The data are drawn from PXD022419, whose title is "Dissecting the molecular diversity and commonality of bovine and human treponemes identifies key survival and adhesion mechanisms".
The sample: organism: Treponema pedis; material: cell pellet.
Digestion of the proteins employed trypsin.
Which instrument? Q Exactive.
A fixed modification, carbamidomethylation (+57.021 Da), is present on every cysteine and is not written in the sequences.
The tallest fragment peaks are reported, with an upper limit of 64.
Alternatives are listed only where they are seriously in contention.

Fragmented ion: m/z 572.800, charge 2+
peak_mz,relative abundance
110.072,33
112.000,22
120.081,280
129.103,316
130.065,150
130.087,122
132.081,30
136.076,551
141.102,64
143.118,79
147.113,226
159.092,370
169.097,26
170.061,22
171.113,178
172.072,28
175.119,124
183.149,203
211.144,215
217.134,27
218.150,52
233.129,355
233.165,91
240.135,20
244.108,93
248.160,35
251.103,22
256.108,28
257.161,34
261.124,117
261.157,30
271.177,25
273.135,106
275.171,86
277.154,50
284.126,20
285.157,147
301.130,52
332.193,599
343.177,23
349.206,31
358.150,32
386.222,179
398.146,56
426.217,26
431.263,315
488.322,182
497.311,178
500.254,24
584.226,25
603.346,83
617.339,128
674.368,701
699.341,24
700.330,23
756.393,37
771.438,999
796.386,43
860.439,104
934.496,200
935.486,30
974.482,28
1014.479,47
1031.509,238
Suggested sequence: IGNWGWVGGAK
Match probability: 99%
Modifications: none | Molecular formula: C54H77N15O13 | Bonds covered: 10 of 10
What each peak is: 674.37 is y7 | 332.19 is y4 | 159.09 is imm. W | 129.10 is y1-H2O | 431.26 is y5 | 1031.51 is y10 | 147.11 is y1 | 171.11 is b2 | 285.16 is b3 | 617.34 is y6 | 130.09 is y1-NH3 | 860.44 is y8 | 275.17 is y3 | 143.12 is a2 | 218.15 is y2 | 1014.48 is y10-NH3 | 796.39 is b7-NH3 | 257.16 is a3 | 358.15 is internal GNW | 974.48 is y9 | 343.18 is internal GWV
Probably co-isolated: LPYPADSIIR (2+), giving 175.12 is y1 | 211.14 is b2 | 488.32 is y4 | 603.35 is y5 | 771.44 is y7 | 934.50 is y8